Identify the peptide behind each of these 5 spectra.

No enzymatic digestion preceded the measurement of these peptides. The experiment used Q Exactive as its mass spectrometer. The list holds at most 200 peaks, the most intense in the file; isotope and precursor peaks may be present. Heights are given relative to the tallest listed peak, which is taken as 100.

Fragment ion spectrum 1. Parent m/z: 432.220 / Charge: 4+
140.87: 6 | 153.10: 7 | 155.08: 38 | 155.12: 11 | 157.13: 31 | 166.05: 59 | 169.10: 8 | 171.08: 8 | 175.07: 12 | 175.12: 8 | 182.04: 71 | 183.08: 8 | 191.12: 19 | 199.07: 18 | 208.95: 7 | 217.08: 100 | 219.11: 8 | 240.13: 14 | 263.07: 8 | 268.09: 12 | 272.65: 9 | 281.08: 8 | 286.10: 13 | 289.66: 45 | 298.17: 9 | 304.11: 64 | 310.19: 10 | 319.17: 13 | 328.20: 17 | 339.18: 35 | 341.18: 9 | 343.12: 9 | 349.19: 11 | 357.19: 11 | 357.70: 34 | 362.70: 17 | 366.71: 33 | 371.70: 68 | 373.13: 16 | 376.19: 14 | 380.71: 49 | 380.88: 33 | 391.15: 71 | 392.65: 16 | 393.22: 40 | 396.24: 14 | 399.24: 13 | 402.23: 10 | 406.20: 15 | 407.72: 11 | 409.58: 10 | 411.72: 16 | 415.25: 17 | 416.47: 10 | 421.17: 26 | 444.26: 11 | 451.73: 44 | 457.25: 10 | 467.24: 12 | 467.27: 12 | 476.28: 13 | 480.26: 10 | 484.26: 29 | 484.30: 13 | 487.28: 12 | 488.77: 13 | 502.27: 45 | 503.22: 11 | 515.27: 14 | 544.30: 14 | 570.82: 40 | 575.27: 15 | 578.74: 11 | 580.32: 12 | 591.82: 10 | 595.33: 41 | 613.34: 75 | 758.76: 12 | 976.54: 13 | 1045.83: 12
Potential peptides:
* EARQKFAGAKAISSDM[Oxidation] 0.90
Theoretical neutral mass: 1724.8516 Da
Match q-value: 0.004
From protein: ADP-ribosylation factor GTPase-activating protein 2 (Arfgap2, Q99K28)
Location: 419-434
Taxon: Mus musculus
Peak assignments:
  166.05 y1
  183.08 b2-H2O
  217.08 y2-CH4SO
  263.07 y2-H2O
  281.08 y2
  298.17 b5-H2O²⁺
  304.11 y3-CH4SO
  328.20 int(AGAK)
  339.18 b3-H2O
  357.19 b3
  371.70 b6-H2O²⁺
  380.71 b6²⁺
  391.15 y4-CH4SO
  407.72 b7-NH3²⁺
  467.24 b4-H2O
  480.26 b9²⁺
  544.30 b10²⁺
  570.82 b11-H2O²⁺
  575.27 y6-CH4SO
  595.33 b5-H2O
  613.34 b5

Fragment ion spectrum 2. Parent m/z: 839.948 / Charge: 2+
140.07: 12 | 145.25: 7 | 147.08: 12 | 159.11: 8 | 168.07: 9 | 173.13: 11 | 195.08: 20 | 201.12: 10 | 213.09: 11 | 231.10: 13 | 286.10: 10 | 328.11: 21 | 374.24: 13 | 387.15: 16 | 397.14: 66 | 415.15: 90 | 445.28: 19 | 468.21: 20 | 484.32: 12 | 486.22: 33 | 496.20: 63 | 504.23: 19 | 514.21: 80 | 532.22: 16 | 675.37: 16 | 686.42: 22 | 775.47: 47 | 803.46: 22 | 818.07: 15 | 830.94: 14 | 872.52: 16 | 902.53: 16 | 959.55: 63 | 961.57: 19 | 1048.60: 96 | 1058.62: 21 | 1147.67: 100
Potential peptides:
* ETDSVVSSVTTKAKGVA 0.90
Theoretical neutral mass: 1677.8785 Da
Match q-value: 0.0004
From protein: P2X purinoceptor 4 (P2rx4, Q9JJX6)
Location: 56-72
Taxon: Mus musculus
Peak assignments:
  173.13 int(VT-CO)
  201.12 int(VT)
  213.09 b2-H2O
  231.10 b2
  328.11 b3-H2O
  374.24 y4
  415.15 b4-H2O
  445.28 y5
  504.23 a5
  514.21 b5-H2O
  532.22 b5
  775.47 y8
  830.94 precursor-H2O²⁺
  961.57 y10
  1048.60 y11
  1147.67 y12

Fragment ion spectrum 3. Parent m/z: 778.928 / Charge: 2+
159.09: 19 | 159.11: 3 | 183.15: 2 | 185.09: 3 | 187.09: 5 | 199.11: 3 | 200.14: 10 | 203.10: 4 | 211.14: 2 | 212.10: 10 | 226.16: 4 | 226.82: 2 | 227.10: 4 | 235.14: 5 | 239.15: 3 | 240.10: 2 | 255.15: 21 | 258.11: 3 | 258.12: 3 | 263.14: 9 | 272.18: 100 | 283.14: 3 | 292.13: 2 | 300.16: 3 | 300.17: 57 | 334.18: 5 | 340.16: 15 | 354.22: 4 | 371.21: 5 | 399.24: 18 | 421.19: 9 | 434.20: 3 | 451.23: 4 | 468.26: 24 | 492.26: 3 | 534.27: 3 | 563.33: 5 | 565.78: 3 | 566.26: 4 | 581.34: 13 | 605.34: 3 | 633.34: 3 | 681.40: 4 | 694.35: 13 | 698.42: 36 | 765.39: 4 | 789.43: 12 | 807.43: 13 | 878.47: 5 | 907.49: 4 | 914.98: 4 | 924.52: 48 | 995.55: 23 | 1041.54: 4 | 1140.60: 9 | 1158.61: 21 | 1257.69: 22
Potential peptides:
* WIVYAPEPNQKIV 0.90
Theoretical neutral mass: 1555.8399 Da
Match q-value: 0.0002
From protein: Neuropilin-2 (Nrp2, O35375)
Location: 57-69
Taxon: Mus musculus
Peak assignments:
  159.09 immonium W
  199.11 int(PE-CO)
  212.10 int(PN)
  227.10 int(PE)
  235.14 int(VY-CO)
  263.14 int(VY)
  272.18 a2
  300.17 b2
  334.18 int(VYA)
  340.16 int(PNQ)
  371.21 int(NQK)
  399.24 b3
  468.26 int(PNQK)
  566.26 int(PEPNQ)
  581.34 int(PNQKI)
  605.34 a5
  633.34 b5
  681.40 y6-NH3
  694.35 int(PEPNQK)
  698.42 y6
  907.49 y8-NH3
  924.52 y8
  995.55 y9
  1140.60 y10-H2O
  1158.61 y10
  1257.69 y11

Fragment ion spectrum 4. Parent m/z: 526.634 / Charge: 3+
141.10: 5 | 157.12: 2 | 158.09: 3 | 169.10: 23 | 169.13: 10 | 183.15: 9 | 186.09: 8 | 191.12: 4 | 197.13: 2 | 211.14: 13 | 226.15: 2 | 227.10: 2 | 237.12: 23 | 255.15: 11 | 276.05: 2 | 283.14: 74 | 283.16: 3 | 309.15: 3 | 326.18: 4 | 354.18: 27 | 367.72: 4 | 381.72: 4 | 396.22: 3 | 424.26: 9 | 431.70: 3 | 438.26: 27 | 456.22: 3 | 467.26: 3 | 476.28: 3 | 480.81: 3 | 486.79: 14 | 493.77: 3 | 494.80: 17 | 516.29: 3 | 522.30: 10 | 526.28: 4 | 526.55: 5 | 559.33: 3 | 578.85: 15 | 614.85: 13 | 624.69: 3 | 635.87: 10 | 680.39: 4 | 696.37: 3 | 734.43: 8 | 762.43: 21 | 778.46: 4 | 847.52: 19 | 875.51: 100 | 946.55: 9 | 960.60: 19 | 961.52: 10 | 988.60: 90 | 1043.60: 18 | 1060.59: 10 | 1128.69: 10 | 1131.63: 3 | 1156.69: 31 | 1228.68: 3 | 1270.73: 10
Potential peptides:
* IPVYRFVLPANAFA 0.90
Theoretical neutral mass: 1576.8766 Da
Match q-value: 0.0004
From protein: Platelet glycoprotein 4 (Cd36, Q08857)
Location: 288-301
Taxon: Mus musculus
Peak assignments:
  141.10 int(PA-CO)
  158.09 int(AN-CO)
  169.10 int(PA)
  169.13 int(PV-CO)
  183.15 a2
  186.09 int(AN)
  197.13 int(PV)
  211.14 b2
  237.12 y2
  283.14 int(PAN)
  354.18 int(PANA)
  396.22 int(LPAN)
  438.26 b7²⁺
  494.80 b8²⁺
  516.29 int(PVYR)
  578.85 b10²⁺
  635.87 b11²⁺
  762.43 int(PVYRFV)
  847.52 a7
  875.51 b7
  960.60 a8
  988.60 b8
  1128.69 a10
  1156.69 b10
  1270.73 b11

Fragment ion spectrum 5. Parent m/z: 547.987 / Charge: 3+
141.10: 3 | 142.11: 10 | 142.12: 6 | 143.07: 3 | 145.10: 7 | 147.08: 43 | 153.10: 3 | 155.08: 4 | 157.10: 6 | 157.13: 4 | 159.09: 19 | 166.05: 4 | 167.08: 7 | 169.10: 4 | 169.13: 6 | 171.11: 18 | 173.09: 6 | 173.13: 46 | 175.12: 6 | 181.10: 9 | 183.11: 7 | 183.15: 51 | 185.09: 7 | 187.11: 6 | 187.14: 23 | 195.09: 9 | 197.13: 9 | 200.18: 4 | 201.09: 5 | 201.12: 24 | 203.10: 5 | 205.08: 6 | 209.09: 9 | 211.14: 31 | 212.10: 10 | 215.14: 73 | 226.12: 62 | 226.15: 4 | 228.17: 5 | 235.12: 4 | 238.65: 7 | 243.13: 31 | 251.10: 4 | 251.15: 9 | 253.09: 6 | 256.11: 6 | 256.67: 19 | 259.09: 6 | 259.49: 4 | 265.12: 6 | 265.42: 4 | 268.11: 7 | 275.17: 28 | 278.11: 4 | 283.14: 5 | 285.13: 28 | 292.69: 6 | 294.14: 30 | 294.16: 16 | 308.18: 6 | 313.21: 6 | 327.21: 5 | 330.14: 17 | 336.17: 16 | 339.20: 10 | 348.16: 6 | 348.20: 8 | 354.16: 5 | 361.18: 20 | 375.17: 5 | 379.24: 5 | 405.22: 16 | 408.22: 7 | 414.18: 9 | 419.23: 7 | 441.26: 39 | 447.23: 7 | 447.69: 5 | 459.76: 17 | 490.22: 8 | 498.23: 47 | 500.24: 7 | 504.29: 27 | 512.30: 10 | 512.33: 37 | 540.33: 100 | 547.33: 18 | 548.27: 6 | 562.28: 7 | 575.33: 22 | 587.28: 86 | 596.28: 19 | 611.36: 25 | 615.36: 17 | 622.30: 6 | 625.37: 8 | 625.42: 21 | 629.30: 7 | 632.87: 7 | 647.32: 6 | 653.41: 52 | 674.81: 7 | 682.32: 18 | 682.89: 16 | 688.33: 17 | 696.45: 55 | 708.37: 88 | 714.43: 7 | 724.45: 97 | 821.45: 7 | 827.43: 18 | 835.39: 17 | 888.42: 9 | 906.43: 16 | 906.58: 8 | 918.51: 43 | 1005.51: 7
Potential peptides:
* VRGQVLAPLPIHGVAD 0.99
Theoretical neutral mass: 1640.9362 Da
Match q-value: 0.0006
From protein: E3 ubiquitin-protein ligase RNF130 (Rnf130, Q8VEM1)
Location: 70-85
Taxon: Mus musculus
Peak assignments:
  205.08 y2
  294.16 int(HGV)
  327.21 b6²⁺
  348.20 int(PIH)
  379.24 int(APLP)
  405.22 int(PIHG)
  441.26 b4
  459.76 y9²⁺
  498.23 y5
  504.29 int(PIHGV)
  512.33 a5
  540.33 b5
  575.33 int(PIHGVA)
  615.36 int(PLPIHG)
  625.42 a6
  653.41 b6
  696.45 a7
  708.37 y7
  724.45 b7
  821.45 y8
  918.51 y9